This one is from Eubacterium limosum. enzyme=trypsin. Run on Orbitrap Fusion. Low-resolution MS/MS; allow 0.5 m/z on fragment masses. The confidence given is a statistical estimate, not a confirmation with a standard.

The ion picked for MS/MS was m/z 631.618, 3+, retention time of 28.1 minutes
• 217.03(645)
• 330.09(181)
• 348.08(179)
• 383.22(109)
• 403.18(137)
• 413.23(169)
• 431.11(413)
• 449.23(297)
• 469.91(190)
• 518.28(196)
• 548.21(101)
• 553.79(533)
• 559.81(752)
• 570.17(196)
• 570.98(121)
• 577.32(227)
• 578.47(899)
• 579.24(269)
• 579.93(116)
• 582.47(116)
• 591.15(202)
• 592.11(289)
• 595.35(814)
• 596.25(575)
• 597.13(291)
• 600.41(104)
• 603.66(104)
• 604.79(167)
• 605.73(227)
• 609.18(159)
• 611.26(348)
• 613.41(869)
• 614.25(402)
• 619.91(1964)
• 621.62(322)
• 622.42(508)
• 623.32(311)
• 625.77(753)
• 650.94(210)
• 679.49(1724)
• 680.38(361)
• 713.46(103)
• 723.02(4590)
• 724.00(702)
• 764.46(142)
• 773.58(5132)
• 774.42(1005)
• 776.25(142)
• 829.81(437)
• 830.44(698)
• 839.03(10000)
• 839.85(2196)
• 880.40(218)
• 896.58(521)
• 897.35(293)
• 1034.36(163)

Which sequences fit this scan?
TDMTSGC(+57.02)SDLIDHAIEK
Confidence in the match: 99%

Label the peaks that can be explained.
217.03 b2; 431.11 b4-H2O; 449.23 b4; 591.15 b11^2+; 625.77 prec-H2O^3+; 650.94 y11^2+; 679.49 y12^2+; 723.02 y13^2+; 773.58 y14^2+; 839.03 y15^2+; 896.58 y16^2+

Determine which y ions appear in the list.
y11, y12, y13, y14, y15 and y16.

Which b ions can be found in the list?
b2, b4 and b11.